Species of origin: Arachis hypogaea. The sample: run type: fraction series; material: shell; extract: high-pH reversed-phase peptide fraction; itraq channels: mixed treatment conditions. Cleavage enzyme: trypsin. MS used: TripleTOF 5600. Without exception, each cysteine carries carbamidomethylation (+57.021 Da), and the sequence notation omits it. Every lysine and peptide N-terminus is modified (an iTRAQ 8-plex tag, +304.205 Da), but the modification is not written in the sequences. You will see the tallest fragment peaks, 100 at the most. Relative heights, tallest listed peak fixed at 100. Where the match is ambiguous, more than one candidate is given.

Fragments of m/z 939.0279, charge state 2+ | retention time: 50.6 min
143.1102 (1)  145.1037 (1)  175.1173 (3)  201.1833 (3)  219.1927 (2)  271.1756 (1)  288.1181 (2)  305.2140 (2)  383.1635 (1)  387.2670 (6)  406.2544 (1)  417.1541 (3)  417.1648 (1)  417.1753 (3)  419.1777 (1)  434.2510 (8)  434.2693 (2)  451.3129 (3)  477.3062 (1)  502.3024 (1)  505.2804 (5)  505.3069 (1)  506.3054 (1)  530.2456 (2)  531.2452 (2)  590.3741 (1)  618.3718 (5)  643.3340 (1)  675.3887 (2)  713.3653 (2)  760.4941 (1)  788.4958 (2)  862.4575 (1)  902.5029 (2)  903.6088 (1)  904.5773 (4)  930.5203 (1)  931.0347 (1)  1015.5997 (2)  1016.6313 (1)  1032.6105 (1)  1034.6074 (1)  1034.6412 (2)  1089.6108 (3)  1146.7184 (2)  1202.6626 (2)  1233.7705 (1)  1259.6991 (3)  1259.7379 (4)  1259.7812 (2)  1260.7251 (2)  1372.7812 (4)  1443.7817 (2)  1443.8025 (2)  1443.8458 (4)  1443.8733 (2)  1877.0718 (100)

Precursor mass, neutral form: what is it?
1876.041 Da, i.e. (m/z − 1.00728) × 2.

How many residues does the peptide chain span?
Its length is 14 residues.

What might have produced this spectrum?
  EALGLNLFNVDVIR: 99%

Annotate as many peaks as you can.
175.1173 y1; 271.1756 y2-NH3; 305.2140 whole tag; 387.2670 y3; 406.2544 a1; 434.2510 b1; 477.3062 a2; 502.3024 y4; 505.2804 b2; 590.3741 a3; 618.3718 b3; 675.3887 b4; 788.4958 b5; 862.4575 y7; 902.5029 b6; 930.5203 parent-NH3++; 931.0347 parent-NH3++ isotope; 1015.5997 b7; 1089.6108 y9; 1202.6626 y10; 1259.6991 y11; 1372.7812 y12; 1443.8458 y13; 1877.0718 parent

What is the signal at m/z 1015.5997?
What appears at m/z 1015.5997 is b7, namely the first 7 residues (EALGLNL), charge 1+.

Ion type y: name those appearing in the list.
y1, y3, y4, y7, y9, y10, y11, y12 and y13.

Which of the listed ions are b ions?
b1, b2, b3, b4, b5, b6 and b7.